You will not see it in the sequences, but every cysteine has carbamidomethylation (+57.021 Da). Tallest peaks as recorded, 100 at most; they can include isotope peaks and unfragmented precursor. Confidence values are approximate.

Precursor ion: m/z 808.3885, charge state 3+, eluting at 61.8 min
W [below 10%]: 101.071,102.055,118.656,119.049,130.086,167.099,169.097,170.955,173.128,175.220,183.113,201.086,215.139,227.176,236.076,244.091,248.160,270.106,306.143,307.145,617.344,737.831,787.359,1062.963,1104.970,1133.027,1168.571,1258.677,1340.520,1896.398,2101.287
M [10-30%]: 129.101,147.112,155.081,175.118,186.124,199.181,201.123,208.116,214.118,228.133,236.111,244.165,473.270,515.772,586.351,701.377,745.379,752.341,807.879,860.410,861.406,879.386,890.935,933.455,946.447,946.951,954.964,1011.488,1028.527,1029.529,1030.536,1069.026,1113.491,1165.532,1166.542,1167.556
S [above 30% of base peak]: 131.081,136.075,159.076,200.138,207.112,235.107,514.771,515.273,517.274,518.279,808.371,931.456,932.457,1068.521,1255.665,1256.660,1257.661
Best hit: SAEGGLQEDSQYKETVDLPQTK
Estimated confidence: 90%
Modified residues: none
Formula: C102H163N27O41
Theoretical neutral mass: 2422.1500 Da
Backbone bonds with an ion: 10 of 21
Neutral mass: 2422.144 Da
Annotated peaks:
  101.071 imm(Q)
  102.055 imm(E)
  129.101 y1-H2O
  130.086 y1-NH3
  131.081 a2
  136.075 imm(Y)
  147.112 y1
  159.076 b2
  228.133 y4-H2O++
  244.091 EGG internal
  248.160 y2
  270.106 b3-H2O
  473.270 y4
  586.351 y5
  701.377 y6
  890.935 y15++
  946.447 y16-NH3++
  946.951 y16-NH3++ iso1
  954.964 y16++
  1011.488 y17++
  1068.521 y19++
  1069.026 y19++ iso1
  1133.027 y20++

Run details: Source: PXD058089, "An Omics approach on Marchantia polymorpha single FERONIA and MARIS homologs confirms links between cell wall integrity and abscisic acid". Sampled organism(s): Marchantia polymorpha. The sample: run type: fraction series; material: thallus with rhizoids; pooled conditions: Tak-1, Tak-2, Mpfer-1, Mpmri-1; extract: strong cation exchange fractionation; fraction: SCX fraction 5. Digest: trypsin. Instrument: Q Exactive Plus, HCD.